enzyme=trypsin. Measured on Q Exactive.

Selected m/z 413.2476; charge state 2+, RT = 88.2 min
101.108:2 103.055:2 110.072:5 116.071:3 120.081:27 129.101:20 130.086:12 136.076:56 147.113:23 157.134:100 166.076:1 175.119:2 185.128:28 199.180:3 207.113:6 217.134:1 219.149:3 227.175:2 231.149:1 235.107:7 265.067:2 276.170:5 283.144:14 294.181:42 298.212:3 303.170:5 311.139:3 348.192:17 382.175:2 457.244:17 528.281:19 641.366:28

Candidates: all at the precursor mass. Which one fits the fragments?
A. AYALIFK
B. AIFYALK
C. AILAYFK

Selected: C, AILAYFK.

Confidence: 99%
Annotated peaks: {"y1": 147.113, "y2": 294.181, "y3": 457.244, "y4": 528.281, "y5": 641.366, "b2": 185.128, "b3": 298.212, "y1-18": 129.101, "y1-17": 130.086, "y2-18": 276.170, "a2": 157.134, "int(IL-28)": 199.180, "int(AY-28)": 207.113, "int(IL)": 227.175, "int(AY)": 235.107, "int(YF-28)": 283.144, "int(YF)": 311.139, "int(LAY)": 348.192, "int(AYF)": 382.175, "immonium K": 101.108, "immonium F": 120.081, "immonium Y": 136.076}